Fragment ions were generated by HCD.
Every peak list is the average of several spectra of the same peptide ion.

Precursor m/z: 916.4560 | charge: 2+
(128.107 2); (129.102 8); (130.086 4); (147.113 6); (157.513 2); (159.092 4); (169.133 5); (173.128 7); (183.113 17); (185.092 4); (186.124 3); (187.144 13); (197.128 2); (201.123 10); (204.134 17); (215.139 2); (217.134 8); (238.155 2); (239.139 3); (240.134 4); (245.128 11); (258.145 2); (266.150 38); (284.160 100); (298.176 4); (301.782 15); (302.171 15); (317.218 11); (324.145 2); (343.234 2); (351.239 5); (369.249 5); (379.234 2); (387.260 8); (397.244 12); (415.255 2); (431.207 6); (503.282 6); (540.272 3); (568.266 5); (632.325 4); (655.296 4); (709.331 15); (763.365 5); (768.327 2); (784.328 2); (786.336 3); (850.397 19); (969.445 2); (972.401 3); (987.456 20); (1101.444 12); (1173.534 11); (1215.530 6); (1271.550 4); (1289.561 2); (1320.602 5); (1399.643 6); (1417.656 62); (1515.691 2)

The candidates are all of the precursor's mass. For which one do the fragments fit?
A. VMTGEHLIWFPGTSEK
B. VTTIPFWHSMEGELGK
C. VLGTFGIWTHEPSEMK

Chosen: B (VTTIPFWHSMEGELGK). Matching the b and y ions to the spectrum gives 2 for A, 16 for B and 1 for C.

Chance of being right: 99%
Ion assignments:
* 129.10 = y1-H2O
* 130.09 = y1-NH3
* 147.11 = y1
* 159.09 = immonium W
* 173.13 = a2
* 183.11 = b2-H2O
* 186.12 = y2-H2O
* 187.14 = int TI-CO
* 197.13 = int TI-H2O
* 201.12 = b2
* 204.13 = y2
* 215.14 = int TI
* 217.13 = int PF-CO
* 245.13 = int PF
* 284.16 = b3-H2O
* 302.17 = b3
* 317.22 = y3
* 324.15 = int WH
* 387.26 = a4
* 397.24 = b4-H2O
* 415.26 = b4
* 431.21 = int PFW
* 503.28 = y5
* 568.27 = int PFWH
* 632.33 = y6
* 655.30 = int PFWHS
* 709.33 = y12++
* 763.37 = y7
* 786.34 = int PFWHSM
* 850.40 = y8
* 969.45 = y9-H2O
* 987.46 = y9
* 1173.53 = y10
* 1320.60 = y11
* 1399.64 = y12-H2O
* 1417.66 = y12
* 1515.69 = b13